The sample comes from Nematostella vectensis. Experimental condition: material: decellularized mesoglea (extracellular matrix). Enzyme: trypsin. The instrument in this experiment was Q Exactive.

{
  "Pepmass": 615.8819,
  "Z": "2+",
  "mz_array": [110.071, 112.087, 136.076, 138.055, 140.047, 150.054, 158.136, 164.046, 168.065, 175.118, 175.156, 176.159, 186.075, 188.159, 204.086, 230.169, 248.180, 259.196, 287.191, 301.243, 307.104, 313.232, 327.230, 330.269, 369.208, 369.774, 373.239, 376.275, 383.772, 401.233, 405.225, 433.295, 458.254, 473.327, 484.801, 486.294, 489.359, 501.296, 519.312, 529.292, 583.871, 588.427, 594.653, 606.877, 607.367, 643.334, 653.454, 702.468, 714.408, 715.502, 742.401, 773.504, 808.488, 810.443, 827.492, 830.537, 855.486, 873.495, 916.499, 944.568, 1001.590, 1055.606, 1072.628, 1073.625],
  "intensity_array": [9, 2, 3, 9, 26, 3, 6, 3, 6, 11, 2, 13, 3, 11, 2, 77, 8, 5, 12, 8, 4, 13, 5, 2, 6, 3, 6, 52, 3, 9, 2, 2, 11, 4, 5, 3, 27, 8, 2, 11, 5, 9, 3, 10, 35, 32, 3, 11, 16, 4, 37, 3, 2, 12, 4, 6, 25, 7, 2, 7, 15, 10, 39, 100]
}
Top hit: [TMT6plex]-GNGANVIK[TMT6plex]
ID confidence: very high
Modified residues: a TMT 6/10/11-plex tag on the N-terminus and a TMT 6/10/11-plex tag on K8
Molecular formula: C48[13C]8H97N13[15N]2O15
Organism: Nematostella vectensis
Annotation:
mz,ion
230.169,cleaved tag
259.196,a(1)
287.191,b(1)
373.239,a(2)
376.275,y(1)
401.233,b(2)
458.254,b(3)
489.359,y(2)
501.296,a(4)
529.292,b(4)
588.427,y(3)
606.877,p-H2O²⁺
607.367,p-NH3²⁺
643.334,b(5)
702.468,y(4)
714.408,a(6)
742.401,b(6)
773.504,y(5)
827.492,a(7)
855.486,b(7)
944.568,y(7)